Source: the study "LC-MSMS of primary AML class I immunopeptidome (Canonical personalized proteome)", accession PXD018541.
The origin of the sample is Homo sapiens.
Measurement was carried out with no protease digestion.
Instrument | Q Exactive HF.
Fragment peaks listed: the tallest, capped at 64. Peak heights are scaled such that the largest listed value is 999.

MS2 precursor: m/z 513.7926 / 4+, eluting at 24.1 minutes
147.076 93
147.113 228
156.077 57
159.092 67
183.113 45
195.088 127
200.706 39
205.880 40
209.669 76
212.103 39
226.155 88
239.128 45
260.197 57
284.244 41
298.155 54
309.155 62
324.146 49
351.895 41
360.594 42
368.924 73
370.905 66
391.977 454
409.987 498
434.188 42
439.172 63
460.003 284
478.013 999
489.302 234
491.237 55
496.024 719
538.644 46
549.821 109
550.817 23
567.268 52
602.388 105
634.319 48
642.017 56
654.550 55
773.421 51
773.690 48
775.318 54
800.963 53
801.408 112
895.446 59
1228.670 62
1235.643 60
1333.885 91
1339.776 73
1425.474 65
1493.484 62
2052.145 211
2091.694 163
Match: KWHDKQYKKAHLGTALK
Confidence: 90%
Formula: C95H150N28O23
Calculated mass: 2051.1429 Da
Intensity explained: 19%
Taxon: Homo sapiens
Precursor neutral mass: 2051.141 Da
Residues whose order the peaks leave open: W2-H3, K5-H11, G13-A15
Fragment annotation:
ion	m/z
y1	147.113
imm(W)	159.092
y2	260.197
b2-NH3	298.155
y5	489.302
b4	567.268
y6	602.388
y16 3+	642.017
b12-H2O 2+	773.421
y14 2+	800.963
y12-H2O	1339.776
p	2052.145